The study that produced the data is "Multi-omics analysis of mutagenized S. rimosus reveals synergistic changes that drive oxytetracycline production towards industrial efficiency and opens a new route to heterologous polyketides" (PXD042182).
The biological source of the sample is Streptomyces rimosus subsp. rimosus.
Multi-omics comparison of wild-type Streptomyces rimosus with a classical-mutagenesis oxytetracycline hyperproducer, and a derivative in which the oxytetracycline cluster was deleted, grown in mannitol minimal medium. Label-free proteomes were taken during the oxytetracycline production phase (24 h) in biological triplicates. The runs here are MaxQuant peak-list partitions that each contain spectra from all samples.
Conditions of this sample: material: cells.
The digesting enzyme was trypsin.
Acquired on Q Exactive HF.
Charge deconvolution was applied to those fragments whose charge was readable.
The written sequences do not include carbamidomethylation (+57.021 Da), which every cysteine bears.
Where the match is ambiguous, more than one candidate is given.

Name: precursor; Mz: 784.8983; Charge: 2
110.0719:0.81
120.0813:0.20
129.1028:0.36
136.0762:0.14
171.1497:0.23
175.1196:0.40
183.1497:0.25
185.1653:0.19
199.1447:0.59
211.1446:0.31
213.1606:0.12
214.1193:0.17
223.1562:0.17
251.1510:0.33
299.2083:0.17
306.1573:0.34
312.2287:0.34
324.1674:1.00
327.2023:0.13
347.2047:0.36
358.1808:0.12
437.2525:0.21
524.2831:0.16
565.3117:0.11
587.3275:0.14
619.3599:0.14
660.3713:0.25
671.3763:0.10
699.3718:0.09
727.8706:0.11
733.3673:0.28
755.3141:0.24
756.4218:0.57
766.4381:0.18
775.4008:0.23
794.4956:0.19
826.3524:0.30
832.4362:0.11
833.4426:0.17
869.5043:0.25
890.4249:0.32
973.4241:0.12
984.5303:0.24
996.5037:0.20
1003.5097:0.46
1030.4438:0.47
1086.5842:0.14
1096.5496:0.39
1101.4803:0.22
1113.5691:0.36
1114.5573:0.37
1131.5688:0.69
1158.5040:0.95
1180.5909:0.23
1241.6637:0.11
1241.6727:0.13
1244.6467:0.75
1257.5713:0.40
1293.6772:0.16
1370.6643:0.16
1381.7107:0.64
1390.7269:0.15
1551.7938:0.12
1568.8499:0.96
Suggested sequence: VVIVGAGFAGYECAR [high, 99%]
Modified residues: only the fixed ones
Elemental formula: C70H109N19O20S
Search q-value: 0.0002
Protein: NADH dehydrogenase (ndh, A0ABY3YU93)
Protein positions: 13-27
Identified fragments: 1158.5040: y11, 199.1447: b2, 1030.4438: y9, 1257.5713: y12, 175.1196: y1, 312.2287: b3, 826.3524: y7, 755.3141: y6, 171.1497: a2, 1101.4803: y10, 120.0813: Imm-F, 1370.6643: y13, 136.0762: Imm-Y, 973.4241: y8